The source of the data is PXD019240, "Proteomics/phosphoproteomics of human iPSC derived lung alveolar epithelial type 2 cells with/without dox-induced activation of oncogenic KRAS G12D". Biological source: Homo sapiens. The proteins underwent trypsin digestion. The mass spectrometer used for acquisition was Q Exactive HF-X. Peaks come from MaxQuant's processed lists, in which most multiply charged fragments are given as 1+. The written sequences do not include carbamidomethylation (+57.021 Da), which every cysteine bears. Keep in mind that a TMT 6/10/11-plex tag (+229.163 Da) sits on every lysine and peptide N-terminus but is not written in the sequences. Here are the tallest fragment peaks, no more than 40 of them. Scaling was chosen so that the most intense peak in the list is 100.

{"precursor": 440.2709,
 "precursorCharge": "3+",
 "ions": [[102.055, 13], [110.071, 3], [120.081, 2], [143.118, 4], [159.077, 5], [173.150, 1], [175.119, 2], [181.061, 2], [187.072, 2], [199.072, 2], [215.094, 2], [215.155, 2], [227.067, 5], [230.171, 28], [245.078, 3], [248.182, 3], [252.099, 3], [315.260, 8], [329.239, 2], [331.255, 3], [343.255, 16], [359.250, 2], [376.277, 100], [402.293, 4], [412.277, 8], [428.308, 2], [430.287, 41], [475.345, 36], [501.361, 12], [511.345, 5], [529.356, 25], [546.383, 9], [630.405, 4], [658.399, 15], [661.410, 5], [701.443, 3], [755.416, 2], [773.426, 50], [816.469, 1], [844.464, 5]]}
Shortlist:
1) LSVEDAVK, 99%
Modified residues: only the fixed ones
Theoretical neutral mass: 1317.7910 Da
Mass error: -0.1 ppm
Share of listed intensity explained: 92%
Backbone bonds with an ion: 7 of 7
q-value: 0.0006
Order not shown by the fragments: none
Fragment matches: {"102.055": "immonium E", "159.077": "internal DA-CO", "187.072": "internal DA", "227.067": "internal ED-H2O", "230.171": "cleaved tag", "245.078": "internal ED", "315.260": "a1", "343.255": "b1", "359.250": "y1-NH3", "376.277": "y1", "402.293": "a2", "412.277": "b2-H2O", "430.287": "b2", "475.345": "y2", "501.361": "a3", "511.345": "b3-H2O", "529.356": "b3", "546.383": "y3", "630.405": "a4", "658.399": "b4", "661.410": "y4", "755.416": "b5-H2O", "773.426": "b5", "816.469": "a6", "844.464": "b6"}